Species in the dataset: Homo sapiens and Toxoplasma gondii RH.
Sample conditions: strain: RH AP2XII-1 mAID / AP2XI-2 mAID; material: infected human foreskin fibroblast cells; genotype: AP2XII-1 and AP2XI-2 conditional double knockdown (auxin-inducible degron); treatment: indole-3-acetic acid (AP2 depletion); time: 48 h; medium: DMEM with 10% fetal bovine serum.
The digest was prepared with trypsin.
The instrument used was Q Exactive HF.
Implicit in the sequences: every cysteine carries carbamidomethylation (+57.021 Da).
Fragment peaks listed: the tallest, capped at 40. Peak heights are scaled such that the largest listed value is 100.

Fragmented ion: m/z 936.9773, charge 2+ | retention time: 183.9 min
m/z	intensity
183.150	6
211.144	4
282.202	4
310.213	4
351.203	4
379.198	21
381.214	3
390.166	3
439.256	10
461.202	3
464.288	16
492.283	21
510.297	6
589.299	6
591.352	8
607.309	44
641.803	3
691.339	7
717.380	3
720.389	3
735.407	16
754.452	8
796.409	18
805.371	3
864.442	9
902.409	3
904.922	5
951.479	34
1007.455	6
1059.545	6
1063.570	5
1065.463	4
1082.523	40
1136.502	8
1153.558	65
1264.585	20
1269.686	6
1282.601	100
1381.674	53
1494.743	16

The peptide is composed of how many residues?
It has 17 residues.

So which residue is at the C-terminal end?
Lysine (K).

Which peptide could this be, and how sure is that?
  (-17.03)-QVAPLVEAMSEKPEYAK [99%]

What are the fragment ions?
int PL-CO at 183.15, int PL at 211.14, int PLV at 310.21, a4 at 351.20, b4 at 379.20, y3 at 381.21, int PEY at 390.17, int PLVE at 439.26, int PEYA at 461.20, a5 at 464.29, b5 at 492.28, int PLVEA at 510.30, y5-H2O at 589.30, b6 at 591.35, y5 at 607.31, y11++ at 641.80, y12++ at 691.34, b7 at 720.39, y6 at 735.41, y14++ at 796.41, y7 at 864.44, y8 at 951.48, y9 at 1082.52, y10 at 1153.56, y11-H2O at 1264.59, y11 at 1282.60, y12 at 1381.67, y13 at 1494.74

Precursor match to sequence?
The error is +3.3 ppm, given a calculated m/z of 936.9742.

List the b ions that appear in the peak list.
b4, b5, b6 and b7.